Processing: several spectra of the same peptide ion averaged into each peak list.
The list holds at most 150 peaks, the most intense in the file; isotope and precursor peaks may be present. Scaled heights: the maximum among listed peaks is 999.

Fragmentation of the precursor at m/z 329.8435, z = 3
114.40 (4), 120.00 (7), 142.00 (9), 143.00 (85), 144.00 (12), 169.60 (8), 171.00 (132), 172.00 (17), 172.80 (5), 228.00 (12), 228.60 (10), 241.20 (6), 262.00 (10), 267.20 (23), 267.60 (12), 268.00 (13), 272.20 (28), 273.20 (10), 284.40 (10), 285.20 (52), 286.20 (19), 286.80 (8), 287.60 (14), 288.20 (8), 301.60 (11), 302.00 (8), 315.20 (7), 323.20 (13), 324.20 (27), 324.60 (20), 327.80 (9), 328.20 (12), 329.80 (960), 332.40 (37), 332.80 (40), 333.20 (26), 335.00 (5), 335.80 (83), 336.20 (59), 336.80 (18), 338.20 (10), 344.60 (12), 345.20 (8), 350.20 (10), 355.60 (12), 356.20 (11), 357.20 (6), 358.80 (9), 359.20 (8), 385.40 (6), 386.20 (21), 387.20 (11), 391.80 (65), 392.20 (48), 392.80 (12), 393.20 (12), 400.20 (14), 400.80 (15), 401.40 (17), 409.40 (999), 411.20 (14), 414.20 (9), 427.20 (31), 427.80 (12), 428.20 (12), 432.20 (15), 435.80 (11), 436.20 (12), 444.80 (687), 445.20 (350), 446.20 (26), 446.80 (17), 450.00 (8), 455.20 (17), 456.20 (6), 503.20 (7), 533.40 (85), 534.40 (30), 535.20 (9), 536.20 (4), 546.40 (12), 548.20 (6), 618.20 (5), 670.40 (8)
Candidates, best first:
1) VAFHFNPR | 0.99
Mods: none; Chemical formula: C47H66N14O10; Monoisotopic mass: 986.5086 Da; Matched intensity: 48%; Source protein: Grifin (grifin, Q6DGJ1); Location: 44-51; Species: Danio rerio
Assignments:
143.00	a2
171.00	b2
267.20	y4++
272.20	y2
335.80	y5++
386.20	y3
409.40	y6++
444.80	y7++
533.40	y4
534.40	y4 13C

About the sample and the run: Organism of origin: Danio rerio. MS2 fragmentation method: CID. Expect fragment mass errors of up to 0.5 m/z.